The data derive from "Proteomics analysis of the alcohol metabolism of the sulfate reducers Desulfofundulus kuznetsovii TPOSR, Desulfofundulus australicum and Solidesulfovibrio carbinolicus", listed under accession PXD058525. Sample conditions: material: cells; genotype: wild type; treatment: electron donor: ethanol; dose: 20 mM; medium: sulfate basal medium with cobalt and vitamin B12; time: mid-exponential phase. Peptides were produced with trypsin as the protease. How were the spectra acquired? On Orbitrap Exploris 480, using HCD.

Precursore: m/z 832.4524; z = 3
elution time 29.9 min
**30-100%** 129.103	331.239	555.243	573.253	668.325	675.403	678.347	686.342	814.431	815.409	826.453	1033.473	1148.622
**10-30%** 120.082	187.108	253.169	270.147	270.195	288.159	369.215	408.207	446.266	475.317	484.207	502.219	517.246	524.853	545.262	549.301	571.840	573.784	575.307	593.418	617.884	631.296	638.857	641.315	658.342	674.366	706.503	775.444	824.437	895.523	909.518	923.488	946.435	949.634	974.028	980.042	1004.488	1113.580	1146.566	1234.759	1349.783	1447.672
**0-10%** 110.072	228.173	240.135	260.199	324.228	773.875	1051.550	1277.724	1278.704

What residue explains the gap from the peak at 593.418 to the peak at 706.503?
The spacing comes out at 113.085. That corresponds to leucine or isoleucine (L/I), residue mass 113.084.

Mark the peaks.
- imm H, 110.07
- internal-VS, 187.11
- b2-NH3+, 253.17
- internal-STV-H2O, 270.15
- b2+, 270.20
- internal-STV, 288.16
- internal-PLI, 324.23
- y7++, 408.21
- b8++, 475.32
- y9++, 517.25
- b9++, 524.85
- y5+, 549.30
- y10++, 573.78
- b5+, 593.42
- b11++, 617.88
- y11++, 631.30
- b12++, 675.40
- y6+, 678.35
- b6+, 706.50
- y14++, 773.88
- b14++, 775.44
- y7+, 815.41
- precursor-H2O+++, 826.45
- b16++, 909.52
- y8+, 946.44
- b8+, 949.63
- b17++, 974.03
- y9+, 1033.47
- y20++, 1113.58
- y10+, 1146.57
- b11+, 1234.76
- b12+, 1349.78
- y13+, 1447.67

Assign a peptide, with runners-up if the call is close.
LRPLILKDVADDISMHESTVSR (confidence 99%)

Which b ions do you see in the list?
b2, b5, b6, b8, b9, b11, b12, b14, b16 and b17.